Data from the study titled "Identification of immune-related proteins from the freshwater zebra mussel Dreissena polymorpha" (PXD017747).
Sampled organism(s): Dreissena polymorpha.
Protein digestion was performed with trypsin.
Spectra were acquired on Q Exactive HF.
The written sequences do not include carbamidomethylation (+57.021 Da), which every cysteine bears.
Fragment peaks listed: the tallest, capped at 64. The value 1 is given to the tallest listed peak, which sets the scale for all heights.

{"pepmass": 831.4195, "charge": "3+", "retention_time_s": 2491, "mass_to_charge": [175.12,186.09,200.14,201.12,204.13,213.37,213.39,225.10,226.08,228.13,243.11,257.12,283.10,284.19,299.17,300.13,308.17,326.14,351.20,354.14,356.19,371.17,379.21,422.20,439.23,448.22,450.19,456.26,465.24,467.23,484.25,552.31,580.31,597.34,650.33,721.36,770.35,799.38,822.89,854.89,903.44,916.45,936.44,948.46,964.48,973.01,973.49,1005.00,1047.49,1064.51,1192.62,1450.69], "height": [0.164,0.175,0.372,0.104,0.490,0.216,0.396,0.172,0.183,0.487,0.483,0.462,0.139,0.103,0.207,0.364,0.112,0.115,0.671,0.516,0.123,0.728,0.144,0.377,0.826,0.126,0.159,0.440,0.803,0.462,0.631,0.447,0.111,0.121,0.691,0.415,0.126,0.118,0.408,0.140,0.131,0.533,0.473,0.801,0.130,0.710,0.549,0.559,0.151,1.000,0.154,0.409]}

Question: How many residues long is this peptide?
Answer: 25 residues.

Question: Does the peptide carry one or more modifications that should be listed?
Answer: Yes, the following: oxidation on M10.

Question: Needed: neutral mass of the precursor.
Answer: 2491.237 Da. Working: subtract the proton mass 1.00728 from the m/z, then multiply by 3.

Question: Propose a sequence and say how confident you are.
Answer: AGQNIIGLQM(+15.99)GSNKGASQAGQNFGK (near certain)

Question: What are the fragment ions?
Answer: internal GQ = 186.09; internal NI-CO = 200.14; y2 = 204.13; internal NI = 228.13; internal QN = 243.11; b3 = 257.12; internal GLQ = 299.17; internal GQN = 300.13; y3 = 351.20; b4-NH3 = 354.14; internal QNI = 356.19; b4 = 371.17; y4-NH3 = 448.22; a5 = 456.26; y4 = 465.24; b5-NH3 = 467.23; b5 = 484.25; b6-NH3 = 580.31; b6 = 597.34; y6 = 650.33; y7 = 721.36; y16++ = 799.38; y17-NH3++ = 854.89; y19-CH4SO++ = 916.45; y9 = 936.44; y19++ = 948.46; y20++ = 1005.00; y11-NH3 = 1047.49; y11 = 1064.51; y12 = 1192.62; y15 = 1450.69

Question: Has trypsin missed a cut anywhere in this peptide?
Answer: Yes, 1; the enzyme did not cut after K14.

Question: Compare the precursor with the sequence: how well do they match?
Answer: With a calculated m/z of 831.4152, the error comes to +5.2 ppm.